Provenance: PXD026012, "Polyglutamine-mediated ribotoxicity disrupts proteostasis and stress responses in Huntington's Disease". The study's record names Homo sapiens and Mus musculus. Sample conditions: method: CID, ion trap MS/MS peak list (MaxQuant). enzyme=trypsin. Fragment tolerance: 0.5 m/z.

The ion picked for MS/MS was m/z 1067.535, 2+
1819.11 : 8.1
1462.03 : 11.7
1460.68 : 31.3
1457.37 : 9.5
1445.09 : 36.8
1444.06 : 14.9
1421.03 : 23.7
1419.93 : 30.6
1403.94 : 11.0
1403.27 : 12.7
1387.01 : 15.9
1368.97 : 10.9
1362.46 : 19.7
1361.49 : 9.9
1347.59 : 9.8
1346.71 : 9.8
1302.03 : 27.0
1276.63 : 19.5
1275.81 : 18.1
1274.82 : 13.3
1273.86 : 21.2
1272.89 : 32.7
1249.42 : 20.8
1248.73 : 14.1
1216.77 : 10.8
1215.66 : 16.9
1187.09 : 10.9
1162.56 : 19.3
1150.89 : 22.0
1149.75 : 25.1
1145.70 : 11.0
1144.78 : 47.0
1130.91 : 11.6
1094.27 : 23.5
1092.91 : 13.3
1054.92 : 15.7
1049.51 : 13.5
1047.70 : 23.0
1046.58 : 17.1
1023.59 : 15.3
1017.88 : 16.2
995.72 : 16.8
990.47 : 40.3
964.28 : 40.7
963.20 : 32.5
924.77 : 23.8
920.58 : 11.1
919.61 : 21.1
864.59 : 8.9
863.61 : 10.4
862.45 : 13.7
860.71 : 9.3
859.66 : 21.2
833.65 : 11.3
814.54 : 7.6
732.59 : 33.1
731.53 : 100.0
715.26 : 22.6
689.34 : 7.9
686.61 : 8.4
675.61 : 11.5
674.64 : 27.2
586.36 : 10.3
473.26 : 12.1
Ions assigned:
473.26  b4
586.36  b5
674.64  y6
675.61  y6 13C
715.26  b6
731.53  y7
732.59  y7 13C
859.66  y8
860.71  y8 13C
862.45  b7
919.61  b8
920.58  b8 13C
924.77  y18 2+
990.47  b9
1017.88  y19 2+
1047.70  b10
1144.78  y11
1145.70  y11 13C
1162.56  b11
1215.66  y12
1216.77  y12 13C
1272.89  y13
1273.86  y13 13C
1275.81  b12
1403.94  b13
1419.93  y14
1421.03  y14 13C
1460.68  b14
Peptide matches:
  [Carbamyl]-GWGELEFGAGDLQGPLFGLK	90%
PTMs: carbamylation on the N-terminus; Elemental formula: C99H144N24O29; Calculated mass: 2133.0531 Da; Bonds covered: 13 of 19; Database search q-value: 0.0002; Measured neutral mass: 2133.055 Da